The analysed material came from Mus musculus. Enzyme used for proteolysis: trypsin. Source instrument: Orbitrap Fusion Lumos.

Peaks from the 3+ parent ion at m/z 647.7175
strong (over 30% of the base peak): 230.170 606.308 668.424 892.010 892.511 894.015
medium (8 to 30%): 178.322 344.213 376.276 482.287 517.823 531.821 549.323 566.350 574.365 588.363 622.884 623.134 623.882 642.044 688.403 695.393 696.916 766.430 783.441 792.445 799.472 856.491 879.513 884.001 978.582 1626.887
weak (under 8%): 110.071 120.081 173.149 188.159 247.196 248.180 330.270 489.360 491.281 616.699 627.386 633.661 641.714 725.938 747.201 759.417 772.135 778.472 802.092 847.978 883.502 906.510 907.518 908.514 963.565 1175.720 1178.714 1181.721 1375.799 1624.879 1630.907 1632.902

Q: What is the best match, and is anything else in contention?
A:
1. (+229.16)-NFDK(+229.16)VLAEW(+3.99)K(+229.16) 90%

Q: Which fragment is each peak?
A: 376.276: y1, 566.350: y2, 695.393: y3, 766.430: y4, 879.513: y5, 978.582: y6, 668.424: y7++, 725.938: y8++, 799.472: y9++, 344.213: b1, 491.281: b2, 606.308: b3, 963.565: b4, 482.287: b4++, 531.821: b5++, 1175.720: b6, 588.363: b6++, 623.882: b7++, 1375.799: b8, 688.403: b8++, 783.441: b9++, 549.323: y2-NH3, 641.714: parent-H2O+++, 642.044: parent-NH3+++, 120.081: immonium F, 230.170: intact tag